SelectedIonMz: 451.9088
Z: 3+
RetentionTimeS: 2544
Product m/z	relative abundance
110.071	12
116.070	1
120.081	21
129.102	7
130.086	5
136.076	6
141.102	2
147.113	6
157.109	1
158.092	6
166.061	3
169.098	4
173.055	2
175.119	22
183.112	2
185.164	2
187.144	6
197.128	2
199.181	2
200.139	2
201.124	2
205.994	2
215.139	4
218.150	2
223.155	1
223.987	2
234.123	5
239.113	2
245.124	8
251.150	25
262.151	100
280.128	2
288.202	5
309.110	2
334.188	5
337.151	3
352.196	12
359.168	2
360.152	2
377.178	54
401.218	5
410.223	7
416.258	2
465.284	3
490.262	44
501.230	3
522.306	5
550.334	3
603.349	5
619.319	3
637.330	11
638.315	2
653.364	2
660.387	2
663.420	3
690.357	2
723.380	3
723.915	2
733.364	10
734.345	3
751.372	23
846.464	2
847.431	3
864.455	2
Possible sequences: {"LHTLGDNLLDSR": "firm, 99%"}
Calculated monoisotopic mass: 1352.7048 Da; Intensity explained: 76%; Bonds covered: 10 of 11; Observed mass: 1352.705 Da; Order taken from the database: L1-H2
Identified fragments: 175.119 y_1; 262.151 y_2; 377.178 y_3; 490.262 y_4; 603.349 y_5; 251.150 b_2; 352.196 b_3; 465.284 b_4; 522.306 b_5; 637.330 b_6; 751.372 b_7; 864.455 b_8; 157.109 y_1-H2O; 158.092 y_1-NH3; 245.124 y_2-NH3; 359.168 y_3-H2O; 360.152 y_3-NH3; 334.188 b_3-H2O; 619.319 b_6-H2O; 733.364 b_7-H2O; 734.345 b_7-NH3; 847.431 b_8-NH3; 223.155 a_2; 723.380 a_7; 173.055 internal-GD; 187.144 internal-TL-CO; 197.128 internal-TL-H2O; 215.139 internal-TL; 239.113 internal-HT; 110.071 imm(H)

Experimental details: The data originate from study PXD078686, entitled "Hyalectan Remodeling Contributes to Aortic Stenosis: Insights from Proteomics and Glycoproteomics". The biological material was derived from Homo sapiens. Protease: trypsin. Precursors were fragmented using HCD; instrument: Q Exactive HF.